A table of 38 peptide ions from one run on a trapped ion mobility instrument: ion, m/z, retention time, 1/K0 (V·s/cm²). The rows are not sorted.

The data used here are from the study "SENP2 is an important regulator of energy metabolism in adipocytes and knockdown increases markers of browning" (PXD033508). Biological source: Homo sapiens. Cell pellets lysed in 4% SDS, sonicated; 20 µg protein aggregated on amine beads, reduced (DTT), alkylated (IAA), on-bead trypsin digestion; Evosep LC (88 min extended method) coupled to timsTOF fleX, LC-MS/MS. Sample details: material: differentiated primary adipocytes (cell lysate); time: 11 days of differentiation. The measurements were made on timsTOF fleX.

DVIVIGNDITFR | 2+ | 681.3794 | 52.6 min | 0.950
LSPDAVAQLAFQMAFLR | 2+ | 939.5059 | 80.6 min | 1.125
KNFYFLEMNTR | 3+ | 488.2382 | 41.8 min | 0.760
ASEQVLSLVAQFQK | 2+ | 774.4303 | 59.3 min | 1.007
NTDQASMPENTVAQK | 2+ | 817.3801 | 7.0 min | 0.985
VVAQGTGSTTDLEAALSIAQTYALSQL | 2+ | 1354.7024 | 81.0 min | 1.355
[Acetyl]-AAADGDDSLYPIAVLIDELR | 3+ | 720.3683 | 81.8 min | 0.971
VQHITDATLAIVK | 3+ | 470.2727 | 28.2 min | 0.827
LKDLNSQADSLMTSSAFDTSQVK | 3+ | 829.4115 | 40.8 min | 0.954
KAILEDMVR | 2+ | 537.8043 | 22.8 min | 0.855
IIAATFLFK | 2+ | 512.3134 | 57.6 min | 0.823
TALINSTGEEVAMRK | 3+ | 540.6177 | 19.0 min | 0.809
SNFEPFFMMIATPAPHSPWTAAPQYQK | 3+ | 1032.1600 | 78.8 min | 0.993
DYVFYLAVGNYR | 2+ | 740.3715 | 62.4 min | 0.982
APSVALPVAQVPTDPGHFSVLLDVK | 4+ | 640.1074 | 66.3 min | 0.870
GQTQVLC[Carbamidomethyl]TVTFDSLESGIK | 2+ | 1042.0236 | 57.5 min | 1.150
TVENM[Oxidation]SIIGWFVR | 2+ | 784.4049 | 72.9 min | 0.991
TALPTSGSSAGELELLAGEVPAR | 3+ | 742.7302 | 56.8 min | 0.963
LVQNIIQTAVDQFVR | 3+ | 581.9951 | 80.0 min | 0.836
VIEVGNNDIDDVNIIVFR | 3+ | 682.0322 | 65.0 min | 0.898
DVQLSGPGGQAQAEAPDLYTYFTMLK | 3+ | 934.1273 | 79.3 min | 1.099
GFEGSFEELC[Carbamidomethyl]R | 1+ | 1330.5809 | 38.2 min | 1.542
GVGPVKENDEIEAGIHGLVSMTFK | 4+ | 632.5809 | 67.1 min | 0.864
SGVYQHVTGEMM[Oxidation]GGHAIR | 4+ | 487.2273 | 16.6 min | 0.821
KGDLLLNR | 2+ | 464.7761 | 10.1 min | 0.815
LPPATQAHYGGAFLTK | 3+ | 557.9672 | 26.2 min | 0.825
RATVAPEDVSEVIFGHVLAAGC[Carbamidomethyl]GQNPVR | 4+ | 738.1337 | 64.3 min | 0.895
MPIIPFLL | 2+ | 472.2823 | 81.8 min | 0.786
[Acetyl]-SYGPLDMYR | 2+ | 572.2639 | 49.4 min | 0.903
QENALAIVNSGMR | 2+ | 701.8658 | 36.2 min | 0.940
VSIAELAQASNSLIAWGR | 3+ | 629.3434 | 79.2 min | 0.883
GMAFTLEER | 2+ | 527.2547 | 32.7 min | 0.841
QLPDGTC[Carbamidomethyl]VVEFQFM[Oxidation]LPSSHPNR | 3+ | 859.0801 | 54.4 min | 0.991
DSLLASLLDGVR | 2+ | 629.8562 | 79.7 min | 0.917
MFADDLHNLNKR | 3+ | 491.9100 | 20.7 min | 0.773
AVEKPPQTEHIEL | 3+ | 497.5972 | 21.9 min | 0.783
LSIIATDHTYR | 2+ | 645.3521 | 20.0 min | 0.958
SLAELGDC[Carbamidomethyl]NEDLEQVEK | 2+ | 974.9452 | 35.0 min | 1.109